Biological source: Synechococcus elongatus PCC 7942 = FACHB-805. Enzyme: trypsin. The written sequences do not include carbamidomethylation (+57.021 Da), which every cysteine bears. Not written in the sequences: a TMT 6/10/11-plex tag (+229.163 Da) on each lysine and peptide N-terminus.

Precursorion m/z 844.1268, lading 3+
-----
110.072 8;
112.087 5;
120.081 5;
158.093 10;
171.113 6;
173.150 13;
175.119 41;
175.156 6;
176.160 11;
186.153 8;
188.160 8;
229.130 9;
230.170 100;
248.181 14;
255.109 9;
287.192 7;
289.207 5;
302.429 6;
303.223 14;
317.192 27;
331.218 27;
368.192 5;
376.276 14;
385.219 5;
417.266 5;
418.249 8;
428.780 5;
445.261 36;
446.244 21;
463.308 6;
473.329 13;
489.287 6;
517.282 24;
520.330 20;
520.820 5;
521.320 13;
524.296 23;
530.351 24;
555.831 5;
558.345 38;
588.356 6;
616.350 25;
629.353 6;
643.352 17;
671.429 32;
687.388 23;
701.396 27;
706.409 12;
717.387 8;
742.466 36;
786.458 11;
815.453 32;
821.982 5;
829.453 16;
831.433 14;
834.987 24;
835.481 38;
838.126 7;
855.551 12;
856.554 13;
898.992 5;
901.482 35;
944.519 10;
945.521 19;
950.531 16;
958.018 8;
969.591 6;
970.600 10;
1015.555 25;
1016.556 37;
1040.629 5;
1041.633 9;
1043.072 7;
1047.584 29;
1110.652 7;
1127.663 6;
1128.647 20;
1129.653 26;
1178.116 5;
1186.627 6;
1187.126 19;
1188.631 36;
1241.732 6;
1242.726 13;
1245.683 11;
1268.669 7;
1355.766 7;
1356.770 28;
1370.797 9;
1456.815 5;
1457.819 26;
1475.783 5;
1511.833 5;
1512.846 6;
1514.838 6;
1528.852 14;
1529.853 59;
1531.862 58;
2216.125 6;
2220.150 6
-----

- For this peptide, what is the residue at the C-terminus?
  It is lysine (K).

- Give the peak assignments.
  376.276 = y1, 463.308 = y2, 520.330 = y3, 706.409 = y4, 950.531 = y6, 1047.584 = y7, 524.296 = y7++, 1245.683 = y9, 701.396 = y10++, 815.453 = y12++, 958.018 = y15++, 1043.072 = y17++, 446.244 = b2, 517.282 = b3, 616.350 = b4, 687.388 = b5, 786.458 = b6, 901.482 = b7, 643.352 = b10++, 1268.669 = b10-NH3, 289.207 = a1, 418.249 = a2, 489.287 = a3, 588.356 = a4, 838.126 = precursor-H2O+++, 385.219 = IDR internal, 112.087 = imm R-NH3, 120.081 = imm F, 230.170 = cleaved tag

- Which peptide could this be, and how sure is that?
  * SEAVAVDIDRPTPPFWGSK [0.99]
Further peaks fit a co-eluting peptide: TNLLALNASIEAAR (2+), giving 175.119 = y1, 317.192 = y3, 445.261 = b2, 558.345 = b3, 671.429 = b4, 717.387 = y7, 742.466 = b5, 831.433 = y8, 855.551 = b6, 944.519 = y9, 969.591 = b7, 1015.555 = y10, 1040.629 = b8, 1127.663 = b9, 1355.766 = y13